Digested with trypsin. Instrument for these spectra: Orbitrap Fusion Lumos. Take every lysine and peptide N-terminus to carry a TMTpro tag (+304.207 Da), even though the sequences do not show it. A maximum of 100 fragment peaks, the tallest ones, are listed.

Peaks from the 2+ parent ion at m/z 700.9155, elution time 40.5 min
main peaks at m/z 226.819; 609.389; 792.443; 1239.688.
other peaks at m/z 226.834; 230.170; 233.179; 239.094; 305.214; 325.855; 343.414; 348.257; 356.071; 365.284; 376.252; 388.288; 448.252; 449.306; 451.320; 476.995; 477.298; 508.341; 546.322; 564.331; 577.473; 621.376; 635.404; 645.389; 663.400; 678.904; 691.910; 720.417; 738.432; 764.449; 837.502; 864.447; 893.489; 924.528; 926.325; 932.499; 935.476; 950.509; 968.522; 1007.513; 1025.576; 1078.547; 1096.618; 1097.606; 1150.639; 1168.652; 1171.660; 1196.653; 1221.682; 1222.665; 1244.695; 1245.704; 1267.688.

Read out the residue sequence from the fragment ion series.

Precursor at m/z 700.9155 and 2+, hence neutral mass 1399.816 Da.

From the C-terminus, the y series, with water plus one proton (19.018) as its origin:
y1 451.320: +432.302 = K(+304.21)
y2 508.341: +57.021 = G
y3 609.389: +101.048 = T
y4 738.432: +129.043 = perhaps E
y5 837.502: +99.070 = V
y6 924.528: +87.026 = S
y7 1025.576: +101.048 = T
From the last y ion to the intact peptide (MH+): 375.25 = A with the terminal +304.21

We read the b series from the N-terminus, starting from a proton (1.007):
b1 376.252: +375.245 = A with the terminal +304.21
b2 477.298: +101.046 = T
b3 564.331: +87.033 = S
b4 663.400: +99.069 = V
b5 792.443: +129.043 = perhaps E
b6 893.489: +101.046 = T
b7 950.509: +57.020 = G
Subtract the last b ion from the whole peptide (MH+, less water): 432.30 = K(+304.21)

That gives ATSV[129.043 Da]TGK; these steps do not settle the rest.

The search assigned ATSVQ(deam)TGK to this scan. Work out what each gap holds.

129.043 = Q(deam) (calculated 129.043)
Peptide mass: 1399.817 Da (calculated).

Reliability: 99%
Peak assignments:
  609.389 y3
  792.443 b5
  508.341 y2
  738.432 y4
  376.252 b1
  1025.576 y7
  663.400 b4
  564.331 b3
  893.489 b6
  924.528 y6
  451.320 y1
  477.298 b2
  305.214 whole tag
  348.257 a1
  837.502 y5
  691.910 p-H2O 2+
  635.404 a4
  950.509 b7
  645.389 b4-H2O
  720.417 y4-H2O
  546.322 b3-H2O
  764.449 a5
  932.499 b7-H2O
  449.306 a2